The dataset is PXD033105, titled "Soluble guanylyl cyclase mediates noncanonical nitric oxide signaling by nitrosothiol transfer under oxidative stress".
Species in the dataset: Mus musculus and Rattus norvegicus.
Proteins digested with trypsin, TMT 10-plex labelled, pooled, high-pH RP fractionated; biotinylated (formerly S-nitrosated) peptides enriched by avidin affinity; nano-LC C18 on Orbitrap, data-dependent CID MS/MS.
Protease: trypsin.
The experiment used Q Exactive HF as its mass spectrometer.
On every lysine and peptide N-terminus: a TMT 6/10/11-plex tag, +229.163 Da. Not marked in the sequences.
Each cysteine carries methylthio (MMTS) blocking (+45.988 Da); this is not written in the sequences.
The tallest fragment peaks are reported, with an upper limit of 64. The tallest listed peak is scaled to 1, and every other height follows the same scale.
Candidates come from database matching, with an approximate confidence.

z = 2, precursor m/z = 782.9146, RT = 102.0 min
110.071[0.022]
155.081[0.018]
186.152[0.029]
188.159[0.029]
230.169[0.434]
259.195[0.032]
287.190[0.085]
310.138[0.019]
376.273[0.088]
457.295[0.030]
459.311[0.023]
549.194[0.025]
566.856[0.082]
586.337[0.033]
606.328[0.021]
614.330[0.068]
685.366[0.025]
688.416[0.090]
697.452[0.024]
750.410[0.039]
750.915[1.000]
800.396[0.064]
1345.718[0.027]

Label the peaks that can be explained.
376.273	y1 +K
287.190	b1 +G
614.330	b4 +PTE
685.366	b5 +A
800.396	b6 +D
459.311	y2-CH4SO
259.195	a1
457.295	a3
586.337	a4
750.915	p-CH4SO^2+
230.169	tag ion

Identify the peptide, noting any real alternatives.
GPTEADELM(+15.99)K
Assignment confidence: 0.99
Other candidates: nothing close